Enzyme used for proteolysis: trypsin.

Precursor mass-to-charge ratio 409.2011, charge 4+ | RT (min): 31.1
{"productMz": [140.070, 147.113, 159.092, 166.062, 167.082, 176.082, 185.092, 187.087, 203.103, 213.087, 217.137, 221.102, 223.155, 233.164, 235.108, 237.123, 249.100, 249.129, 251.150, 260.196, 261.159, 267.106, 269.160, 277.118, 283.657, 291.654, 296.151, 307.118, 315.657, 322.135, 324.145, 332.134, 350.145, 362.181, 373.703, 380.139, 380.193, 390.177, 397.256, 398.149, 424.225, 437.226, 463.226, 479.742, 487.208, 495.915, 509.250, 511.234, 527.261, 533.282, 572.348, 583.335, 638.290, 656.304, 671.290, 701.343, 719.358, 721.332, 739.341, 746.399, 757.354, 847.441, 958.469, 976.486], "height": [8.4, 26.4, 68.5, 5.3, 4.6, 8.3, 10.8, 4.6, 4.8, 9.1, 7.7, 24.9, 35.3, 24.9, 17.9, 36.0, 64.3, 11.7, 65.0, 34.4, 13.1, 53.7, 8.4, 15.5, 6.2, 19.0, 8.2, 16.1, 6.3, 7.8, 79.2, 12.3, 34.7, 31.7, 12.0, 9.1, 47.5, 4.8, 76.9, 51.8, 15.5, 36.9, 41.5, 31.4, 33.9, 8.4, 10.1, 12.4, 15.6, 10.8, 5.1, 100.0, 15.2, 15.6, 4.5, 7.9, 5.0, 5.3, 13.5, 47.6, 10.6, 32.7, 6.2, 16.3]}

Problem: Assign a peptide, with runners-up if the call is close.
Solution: MEHLFETYWHLK
Assignment confidence: secure

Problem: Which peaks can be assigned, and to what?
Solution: y(1) (147.113) | y(2) (260.196) | y(3) (397.256) | y(4) (583.335) | y(5) (746.399) | y(5)^2 (373.703) | y(6) (847.441) | y(6)^2 (424.225) | y(7) (976.486) | b(3) (398.149) | b(4) (511.234) | y(4)-NH3^2 (283.657) | y(7)-H2O (958.469) | y(7)-H2O^2 (479.742) | b(3)-H2O (380.139) | int EHL-H2O (362.181) | int EHL (380.193) | int WHL (437.226) | int YWH (487.208) | int EHLF (527.261) | immonium W (159.092)

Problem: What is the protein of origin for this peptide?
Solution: Probable alpha,alpha-trehalose-phosphate synthase [UDP-forming] 8 (TPS8, Q0WUI9), residues 354 to 365 (other genes whose proteins hold it: 3).